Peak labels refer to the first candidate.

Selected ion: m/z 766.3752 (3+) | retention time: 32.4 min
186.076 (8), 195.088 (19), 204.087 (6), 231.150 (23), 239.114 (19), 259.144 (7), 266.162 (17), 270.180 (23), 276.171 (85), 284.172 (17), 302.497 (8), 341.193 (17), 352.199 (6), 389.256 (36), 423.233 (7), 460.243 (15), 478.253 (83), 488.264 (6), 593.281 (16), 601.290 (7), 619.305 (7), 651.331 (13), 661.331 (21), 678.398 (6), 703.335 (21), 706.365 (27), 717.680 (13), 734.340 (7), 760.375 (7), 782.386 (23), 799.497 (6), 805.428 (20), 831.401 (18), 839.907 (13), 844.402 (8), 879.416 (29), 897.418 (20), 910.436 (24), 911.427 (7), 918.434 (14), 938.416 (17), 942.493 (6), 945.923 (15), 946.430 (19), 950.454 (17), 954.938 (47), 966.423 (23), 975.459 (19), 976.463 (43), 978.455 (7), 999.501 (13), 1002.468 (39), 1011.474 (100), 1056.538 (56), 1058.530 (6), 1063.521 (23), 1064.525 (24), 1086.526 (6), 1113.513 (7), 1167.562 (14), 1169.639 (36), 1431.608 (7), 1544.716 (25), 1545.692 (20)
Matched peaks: int(GH) 195.09; b2-NH3 259.14; y2-H2O 266.16; b2 276.17; y2 284.17; y3 341.19; b3 389.26; y4-H2O 460.24; y4 478.25; y5 593.28; b5-H2O 601.29; b5 619.31; y12++ 661.33; y6 706.37; b6 734.34; parent-H2O+++ 760.38; y14++ 782.39; y7 805.43; y15-NH3++ 831.40; y15++ 839.91; b15-NH3++ 844.40; y16++ 897.42; b16++ 910.44; y8 942.49; y17-H2O++ 945.92; y17-NH3++ 946.43; y17++ 954.94; b8 976.46; y9 999.50; y18-H2O++ 1002.47; y18++ 1011.47; y10 1056.54; b9 1113.51; y11-NH3 1167.56
Putative IDs:
- FKLDDDLEHQGGHVLDHGHK, probability 99%
Mods: none; Chemical formula: C100H149N31O32; Monoisotopic mass: 2296.0985 Da; Source protein: Kininogen-1 (KNG1, P01042); Location: 477-496; Measured neutral mass: 2296.104 Da; Order not shown by the fragments: F1-K2, L7-E8, H19-K20

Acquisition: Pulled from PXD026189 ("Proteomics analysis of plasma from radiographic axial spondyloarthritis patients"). The analysed material came from Homo sapiens. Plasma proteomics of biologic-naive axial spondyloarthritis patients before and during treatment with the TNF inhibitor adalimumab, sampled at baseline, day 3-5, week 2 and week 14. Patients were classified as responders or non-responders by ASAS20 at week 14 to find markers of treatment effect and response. The sample: material: depleted plasma; treatment: adalimumab; clinical group: axial spondyloarthritis, non-responder. Proteins were subjected to digestion with trypsin. The data come from Q Exactive HF.